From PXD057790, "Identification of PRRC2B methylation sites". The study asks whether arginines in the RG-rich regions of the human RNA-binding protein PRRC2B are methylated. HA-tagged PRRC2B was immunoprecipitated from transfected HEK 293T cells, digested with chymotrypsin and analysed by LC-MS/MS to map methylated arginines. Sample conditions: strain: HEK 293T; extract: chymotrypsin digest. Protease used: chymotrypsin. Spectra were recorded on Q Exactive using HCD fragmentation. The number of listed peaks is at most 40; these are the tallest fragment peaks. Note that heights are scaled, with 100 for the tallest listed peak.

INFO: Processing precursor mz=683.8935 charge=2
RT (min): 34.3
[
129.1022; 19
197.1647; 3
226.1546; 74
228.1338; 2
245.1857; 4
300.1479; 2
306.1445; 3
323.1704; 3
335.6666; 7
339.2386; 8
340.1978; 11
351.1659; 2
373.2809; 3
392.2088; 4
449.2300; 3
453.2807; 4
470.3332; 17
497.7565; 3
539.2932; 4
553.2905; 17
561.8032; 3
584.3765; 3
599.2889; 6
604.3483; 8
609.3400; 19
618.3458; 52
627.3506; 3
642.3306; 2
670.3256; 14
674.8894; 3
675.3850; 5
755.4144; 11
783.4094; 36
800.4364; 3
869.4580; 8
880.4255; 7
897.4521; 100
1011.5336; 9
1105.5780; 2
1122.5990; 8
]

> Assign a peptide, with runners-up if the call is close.
REANQAINPKLL
Confidence: 99%

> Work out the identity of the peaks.
int PK (226.1546), int IN (228.1338), y2 (245.1857), b6++ (335.6666), int PKL (339.2386), int NPK (340.1978), y3 (373.2809), b7++ (392.2088), b8++ (449.2300), int INPK (453.2807), y4 (470.3332), b9++ (497.7565), b10-NH3++ (553.2905), b10++ (561.8032), y5 (584.3765), b5 (599.2889), b11-H2O++ (609.3400), b11++ (618.3458), a6 (642.3306), b6 (670.3256), prec-H2O++ (674.8894), prec-NH3++ (675.3850), a7 (755.4144), b7 (783.4094), a8 (869.4580), b8-NH3 (880.4255), b8 (897.4521), b10-NH3 (1105.5780), b10 (1122.5990)

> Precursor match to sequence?
The computed m/z is 683.8937; the error is therefore -0.3 ppm.

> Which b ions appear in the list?
b5, b6, b7, b8, b9, b10 and b11.

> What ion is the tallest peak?
Assignment for m/z 897.4521: b8, i.e. the first 8 residues (REANQAIN), charge 1+.

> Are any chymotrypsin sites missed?
1, namely after L11.